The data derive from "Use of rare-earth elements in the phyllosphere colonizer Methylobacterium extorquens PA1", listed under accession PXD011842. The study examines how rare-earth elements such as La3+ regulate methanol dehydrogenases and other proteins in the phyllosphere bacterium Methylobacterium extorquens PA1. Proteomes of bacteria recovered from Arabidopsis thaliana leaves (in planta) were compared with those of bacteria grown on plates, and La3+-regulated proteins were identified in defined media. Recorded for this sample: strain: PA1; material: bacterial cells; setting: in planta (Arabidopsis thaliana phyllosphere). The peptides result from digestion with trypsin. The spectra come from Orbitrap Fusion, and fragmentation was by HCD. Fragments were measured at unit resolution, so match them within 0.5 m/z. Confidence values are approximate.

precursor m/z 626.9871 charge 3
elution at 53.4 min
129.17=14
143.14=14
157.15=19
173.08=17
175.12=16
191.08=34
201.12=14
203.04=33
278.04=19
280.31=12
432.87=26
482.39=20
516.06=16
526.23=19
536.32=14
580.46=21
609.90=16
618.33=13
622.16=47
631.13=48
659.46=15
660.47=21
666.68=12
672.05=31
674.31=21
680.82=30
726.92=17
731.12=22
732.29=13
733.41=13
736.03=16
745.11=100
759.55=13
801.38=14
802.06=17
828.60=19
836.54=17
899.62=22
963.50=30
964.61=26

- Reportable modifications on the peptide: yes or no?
  Modifications to report: none.

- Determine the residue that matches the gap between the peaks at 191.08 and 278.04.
  A difference of 86.96 is observed; it matches serine (S), residue mass 87.03.

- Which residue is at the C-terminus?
  Glycine, G.

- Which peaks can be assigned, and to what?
  y2 (191.08), y3 (278.04), b8++ (432.87), b9 (963.50), b9++ (482.39), b11++ (580.46), b12++ (631.13), b13++ (680.82), b14++ (745.11), y2-H2O (173.08), b14-H2O++ (736.03), a2 (143.14), b12-H2O++ or b12-NH3++ (622.16), b15++ or y8-H2O (801.38)

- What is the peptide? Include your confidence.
  GLEKPSDHVPVTVELSDG
Probability correct: 99%

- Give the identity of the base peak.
  At m/z 745.11 the ion is b14++, which denotes the first 14 residues (GLEKPSDHVPVTVE), charge 2+.

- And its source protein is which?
  Exodeoxyribonuclease III (BK022_16790, A0A1S1P581), residues 247 to 264; number of other genes with the same peptide: 2.

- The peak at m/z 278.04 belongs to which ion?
  For m/z 278.04, the assignment is y3: the last 3 residues (SDG), charge 1+.

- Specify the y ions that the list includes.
  y2 and y3.